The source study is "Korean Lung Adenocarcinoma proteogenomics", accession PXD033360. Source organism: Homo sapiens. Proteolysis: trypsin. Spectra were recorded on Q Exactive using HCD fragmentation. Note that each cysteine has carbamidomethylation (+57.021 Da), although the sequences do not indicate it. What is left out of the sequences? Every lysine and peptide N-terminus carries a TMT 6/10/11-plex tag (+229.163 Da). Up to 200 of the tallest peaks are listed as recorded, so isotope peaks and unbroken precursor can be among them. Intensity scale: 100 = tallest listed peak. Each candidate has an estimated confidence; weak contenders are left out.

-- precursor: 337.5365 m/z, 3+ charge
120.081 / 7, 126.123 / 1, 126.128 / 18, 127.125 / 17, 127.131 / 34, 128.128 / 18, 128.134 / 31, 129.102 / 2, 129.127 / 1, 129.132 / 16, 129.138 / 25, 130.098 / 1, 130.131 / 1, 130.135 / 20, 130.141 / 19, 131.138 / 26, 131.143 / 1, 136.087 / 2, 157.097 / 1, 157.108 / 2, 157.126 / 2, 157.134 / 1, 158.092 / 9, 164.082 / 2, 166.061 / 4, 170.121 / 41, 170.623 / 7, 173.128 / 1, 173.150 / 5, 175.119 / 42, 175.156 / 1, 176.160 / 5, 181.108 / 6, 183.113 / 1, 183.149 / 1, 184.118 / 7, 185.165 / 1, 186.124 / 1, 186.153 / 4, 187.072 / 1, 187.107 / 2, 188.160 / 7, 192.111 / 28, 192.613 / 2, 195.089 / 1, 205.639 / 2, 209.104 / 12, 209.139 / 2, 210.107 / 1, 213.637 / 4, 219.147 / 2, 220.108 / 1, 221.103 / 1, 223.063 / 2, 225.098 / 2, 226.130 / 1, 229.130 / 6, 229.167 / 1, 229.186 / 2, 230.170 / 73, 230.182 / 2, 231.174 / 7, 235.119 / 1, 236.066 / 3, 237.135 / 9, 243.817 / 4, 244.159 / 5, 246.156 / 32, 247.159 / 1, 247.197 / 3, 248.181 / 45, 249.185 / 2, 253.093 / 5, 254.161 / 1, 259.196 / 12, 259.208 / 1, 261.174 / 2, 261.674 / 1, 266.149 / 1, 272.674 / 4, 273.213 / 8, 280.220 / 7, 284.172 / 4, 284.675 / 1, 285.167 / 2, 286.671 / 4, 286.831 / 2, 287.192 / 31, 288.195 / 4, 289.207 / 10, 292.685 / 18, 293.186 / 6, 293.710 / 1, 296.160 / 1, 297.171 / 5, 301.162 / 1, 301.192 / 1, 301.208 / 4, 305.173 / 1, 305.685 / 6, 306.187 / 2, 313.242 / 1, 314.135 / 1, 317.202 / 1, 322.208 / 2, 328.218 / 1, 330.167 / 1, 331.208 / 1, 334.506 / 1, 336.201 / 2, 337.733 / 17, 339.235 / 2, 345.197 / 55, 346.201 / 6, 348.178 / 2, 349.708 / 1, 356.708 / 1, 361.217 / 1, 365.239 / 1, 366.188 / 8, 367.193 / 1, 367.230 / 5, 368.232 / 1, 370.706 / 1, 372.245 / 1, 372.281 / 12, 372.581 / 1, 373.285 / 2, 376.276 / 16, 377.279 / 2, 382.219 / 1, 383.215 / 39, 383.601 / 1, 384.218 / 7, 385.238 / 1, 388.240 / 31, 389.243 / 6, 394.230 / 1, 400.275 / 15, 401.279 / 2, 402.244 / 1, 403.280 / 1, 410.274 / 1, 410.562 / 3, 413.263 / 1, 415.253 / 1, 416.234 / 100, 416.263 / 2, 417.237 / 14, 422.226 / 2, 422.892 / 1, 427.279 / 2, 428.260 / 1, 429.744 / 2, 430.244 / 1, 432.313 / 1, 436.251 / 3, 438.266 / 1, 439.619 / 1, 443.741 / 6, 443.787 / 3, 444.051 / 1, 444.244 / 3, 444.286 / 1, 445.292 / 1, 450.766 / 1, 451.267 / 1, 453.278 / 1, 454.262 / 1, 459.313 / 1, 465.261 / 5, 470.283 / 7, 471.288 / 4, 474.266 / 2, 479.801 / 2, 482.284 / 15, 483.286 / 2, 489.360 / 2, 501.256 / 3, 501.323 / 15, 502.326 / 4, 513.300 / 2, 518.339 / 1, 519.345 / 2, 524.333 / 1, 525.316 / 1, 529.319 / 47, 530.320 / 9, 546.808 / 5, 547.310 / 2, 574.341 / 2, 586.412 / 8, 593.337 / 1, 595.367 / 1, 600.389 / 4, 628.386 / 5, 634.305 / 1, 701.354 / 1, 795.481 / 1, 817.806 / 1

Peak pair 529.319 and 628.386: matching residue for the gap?
Measured gap 99.067 versus residue mass 99.068: a match to valine (V).

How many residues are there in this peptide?
Residue count: 7.

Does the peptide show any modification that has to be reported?
No, none.

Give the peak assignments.
416.234 → b2
230.170 → cleaved tag
345.197 → b1
529.319 → b3
175.119 → y1
383.215 → y3
127.131 → reporter ion
246.156 → y2
128.134 → reporter ion
388.240 → a2
192.111 → y3(2+)
131.138 → reporter ion
129.138 → reporter ion
130.135 → reporter ion
130.141 → reporter ion
126.128 → reporter ion
128.128 → reporter ion
127.125 → reporter ion
129.132 → reporter ion
482.284 → y4
501.323 → a3
417.237 → b2 13C
209.104 → int(HA)
158.092 → y1-NH3
530.320 → b3 13C
237.135 → int(VH)
366.188 → y3-NH3
384.218 → y3 13C
231.174 → cleaved tag 13C
389.243 → a2 13C
229.130 → y2-NH3
346.201 → b1 13C
181.108 → int(HA-CO)
628.386 → b4
465.261 → y4-NH3
502.326 → a3 13C
600.389 → a4
157.108 → y1-H2O
192.613 → y3(2+) 13C
483.286 → y4 13C
209.139 → int(VH-CO)
317.202 → a1
367.193 → y3-NH3 13C
130.131 → reporter ion
595.367 → y5
247.159 → y2 13C
131.143 → reporter ion
210.107 → int(HA) 13C
126.123 → reporter ion
129.127 → reporter ion

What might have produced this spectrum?
DALVHAR (confidence 99%)

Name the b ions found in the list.
b1, b2, b3 and b4.

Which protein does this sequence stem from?
Mediator of RNA polymerase II transcription subunit 14 (MED14, O60244), residues 142 to 148.

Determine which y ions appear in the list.
y1, y2, y3, y4 and y5.

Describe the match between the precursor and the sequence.
From the calculated m/z, 337.5363, an error of +0.5 ppm follows.